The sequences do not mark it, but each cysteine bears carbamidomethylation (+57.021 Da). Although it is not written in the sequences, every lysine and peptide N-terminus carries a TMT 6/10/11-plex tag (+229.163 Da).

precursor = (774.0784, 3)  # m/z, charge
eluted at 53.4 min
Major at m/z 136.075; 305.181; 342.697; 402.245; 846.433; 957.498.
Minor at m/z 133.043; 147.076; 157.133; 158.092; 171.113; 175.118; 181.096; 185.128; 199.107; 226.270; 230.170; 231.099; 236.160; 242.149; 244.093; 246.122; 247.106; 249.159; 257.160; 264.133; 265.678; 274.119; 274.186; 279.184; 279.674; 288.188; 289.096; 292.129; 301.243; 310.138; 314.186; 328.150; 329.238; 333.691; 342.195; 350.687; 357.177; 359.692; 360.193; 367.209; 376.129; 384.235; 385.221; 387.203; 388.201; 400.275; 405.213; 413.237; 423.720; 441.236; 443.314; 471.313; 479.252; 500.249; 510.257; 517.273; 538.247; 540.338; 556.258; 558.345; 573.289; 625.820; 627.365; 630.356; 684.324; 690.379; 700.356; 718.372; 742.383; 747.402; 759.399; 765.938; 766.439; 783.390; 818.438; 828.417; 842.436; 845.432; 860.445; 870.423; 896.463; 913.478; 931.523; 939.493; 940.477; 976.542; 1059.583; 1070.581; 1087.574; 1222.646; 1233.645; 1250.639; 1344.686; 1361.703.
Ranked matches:
1. VAASCGAIQYIPTELDQVR: 99%
Modifications: only the fixed ones; Chemical formula: C98[13C]4H167N26[15N]O32S; Precursor mass error: +1.6 ppm; Matched intensity: 76%; Bond coverage: 17 of 18; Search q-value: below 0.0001; Source protein: Eukaryotic translation initiation factor 3 subunit M (EIF3M, Q7L2H7); Protein positions: 130-148; Observed mass: 2319.213 Da; Residues the ladder does not order: G6-A7
Matched peaks: [(133.043, "imm. C(cam)"), (136.075, "imm. Y"), (157.133, "int(AI-CO)"), (158.092, "y1-NH3"), (171.113, "int(PT-CO)"), (175.118, "y1"), (181.096, "int(PT-H2O)"), (185.128, "int(AI)"), (199.107, "int(PT)"), (230.170, "cleaved tag"), (231.099, "int(TE)"), (242.149, "int(IQ)"), (244.093, "int(DQ)"), (257.160, "y2-NH3"), (264.133, "int(QY-CO)"), (274.186, "y2"), (289.096, "int(CGA)"), (292.129, "int(QY)"), (301.243, "a1"), (310.138, "int(PTE-H2O)"), (328.150, "int(PTE)"), (329.238, "b1"), (357.177, "int(LDQ)"), (376.129, "int(ASCG)"), (384.235, "y3-H2O"), (385.221, "y3-NH3"), (400.275, "b2"), (402.245, "y3"), (405.213, "int(IQY)"), (441.236, "int(IPTE)"), (443.314, "a3"), (471.313, "b3"), (479.252, "y8²⁺"), (500.249, "y4-NH3"), (517.273, "y4"), (540.338, "b4-H2O"), (556.258, "int(PTELD)"), (558.345, "b4"), (630.356, "y5"), (690.379, "a5"), (718.372, "b5"), (759.399, "y6"), (818.438, "a7"), (828.417, "b7-H2O"), (842.436, "y7-H2O"), (846.433, "b7"), (860.445, "y7"), (939.493, "y8-H2O"), (940.477, "y8-NH3"), (957.498, "y8"), (1059.583, "a9"), (1070.581, "y9"), (1087.574, "b9"), (1222.646, "a10"), (1233.645, "y10"), (1250.639, "b10"), (1344.686, "y11-NH3"), (1361.703, "y11")]

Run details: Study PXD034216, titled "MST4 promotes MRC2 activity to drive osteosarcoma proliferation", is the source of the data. Sampled organism(s): Homo sapiens. Sample details: strain: SaOS-2; material: osteosarcoma cells; tmt mix: MST4 overexpression and empty vector control, three replicates each. The proteins were cleaved with trypsin. Fragmentation was carried out by HCD, with Orbitrap Fusion as the instrument.